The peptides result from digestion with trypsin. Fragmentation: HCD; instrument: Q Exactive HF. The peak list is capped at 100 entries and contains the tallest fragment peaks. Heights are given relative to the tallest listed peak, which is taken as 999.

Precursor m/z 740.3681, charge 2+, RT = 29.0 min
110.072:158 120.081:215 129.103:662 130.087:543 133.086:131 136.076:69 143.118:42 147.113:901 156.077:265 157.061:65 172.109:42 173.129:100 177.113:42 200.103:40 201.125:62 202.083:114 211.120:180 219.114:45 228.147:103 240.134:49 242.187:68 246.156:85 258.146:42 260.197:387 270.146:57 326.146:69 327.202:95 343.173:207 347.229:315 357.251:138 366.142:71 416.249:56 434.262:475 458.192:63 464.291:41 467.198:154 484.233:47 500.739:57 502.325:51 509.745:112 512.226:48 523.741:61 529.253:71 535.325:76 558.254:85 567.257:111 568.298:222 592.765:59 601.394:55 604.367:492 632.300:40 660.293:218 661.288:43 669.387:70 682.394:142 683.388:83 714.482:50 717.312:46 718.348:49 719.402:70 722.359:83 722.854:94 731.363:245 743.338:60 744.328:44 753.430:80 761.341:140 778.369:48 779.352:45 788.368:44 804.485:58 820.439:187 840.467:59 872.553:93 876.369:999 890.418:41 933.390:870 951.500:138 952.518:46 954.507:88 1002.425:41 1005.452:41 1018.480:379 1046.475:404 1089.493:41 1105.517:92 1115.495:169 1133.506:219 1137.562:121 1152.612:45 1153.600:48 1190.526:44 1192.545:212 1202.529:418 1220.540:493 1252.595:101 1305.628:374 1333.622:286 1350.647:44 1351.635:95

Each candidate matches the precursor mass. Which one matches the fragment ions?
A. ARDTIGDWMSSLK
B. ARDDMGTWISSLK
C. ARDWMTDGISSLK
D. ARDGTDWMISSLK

Answer: C
b and y ions matched: 14 for A, 17 for B, 23 for C and 16 for D.

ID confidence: 0.99
Fragment annotation: 147.113 -> y1+, 260.197 -> y2+, 347.229 -> y3+, 434.262 -> y4+, 604.367 -> y6+, 719.402 -> y7+, 820.439 -> y8+, 1137.562 -> y10+, 1252.595 -> y11+, 228.147 -> b2+, 343.173 -> b3+, 529.253 -> b4+, 660.293 -> b5+, 761.341 -> b6+, 876.369 -> b7+, 933.390 -> b8+, 467.198 -> b8++, 1046.475 -> b9+, 523.741 -> b9++, 1133.506 -> b10+, 567.257 -> b10++, 1220.540 -> b11+, 1333.622 -> b12+, 129.103 -> y1-H2O+, 130.087 -> y1-NH3+, 242.187 -> y2-H2O+, 416.249 -> y4-H2O+, 211.120 -> b2-NH3+, 326.146 -> b3-NH3+, 512.226 -> b4-NH3+, 458.192 -> b8-H2O++, 1115.495 -> b10-H2O+, 558.254 -> b10-H2O++, 1202.529 -> b11-H2O+, 632.300 -> a5+, 1018.480 -> a9+, 1105.517 -> a10+, 1192.545 -> a11+, 1305.628 -> a12+, 731.363 -> precursor-H2O++, 173.129 -> int(IS-CO), 201.125 -> int(IS), 240.134 -> int(GIS-H2O), 258.146 -> int(GIS)